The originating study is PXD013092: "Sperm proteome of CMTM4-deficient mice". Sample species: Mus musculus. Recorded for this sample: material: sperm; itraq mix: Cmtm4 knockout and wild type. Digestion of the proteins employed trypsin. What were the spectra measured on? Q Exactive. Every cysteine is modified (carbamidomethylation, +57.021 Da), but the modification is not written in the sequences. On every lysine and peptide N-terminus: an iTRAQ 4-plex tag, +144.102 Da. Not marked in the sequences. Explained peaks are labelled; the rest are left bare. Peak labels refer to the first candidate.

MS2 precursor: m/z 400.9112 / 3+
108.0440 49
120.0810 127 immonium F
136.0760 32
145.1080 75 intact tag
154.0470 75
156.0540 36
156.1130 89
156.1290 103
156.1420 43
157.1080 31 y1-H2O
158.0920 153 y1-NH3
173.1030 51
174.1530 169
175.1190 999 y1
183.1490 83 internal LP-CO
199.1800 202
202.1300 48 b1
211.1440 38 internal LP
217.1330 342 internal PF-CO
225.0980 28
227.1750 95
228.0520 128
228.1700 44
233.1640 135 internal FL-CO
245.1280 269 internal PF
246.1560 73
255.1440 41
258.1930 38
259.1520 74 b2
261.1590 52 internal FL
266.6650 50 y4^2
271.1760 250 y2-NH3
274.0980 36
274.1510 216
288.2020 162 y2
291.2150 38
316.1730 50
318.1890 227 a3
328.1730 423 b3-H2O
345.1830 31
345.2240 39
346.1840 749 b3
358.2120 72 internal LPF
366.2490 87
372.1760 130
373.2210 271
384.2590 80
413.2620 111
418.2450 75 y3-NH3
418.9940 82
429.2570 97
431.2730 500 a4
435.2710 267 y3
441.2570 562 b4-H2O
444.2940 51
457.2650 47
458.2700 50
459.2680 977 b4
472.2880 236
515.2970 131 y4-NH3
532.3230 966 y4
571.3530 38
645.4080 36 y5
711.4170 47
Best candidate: GGSLPLPFLR, 0.99
Mods: only the fixed ones | Monoisotopic mass: 1199.7148 Da | Error: -2.5 ppm | Matched intensity: 72% | Bond coverage: 9 of 9 | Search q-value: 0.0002 | Neutral mass: 1199.712 Da | Order not fixed by the main ion series: none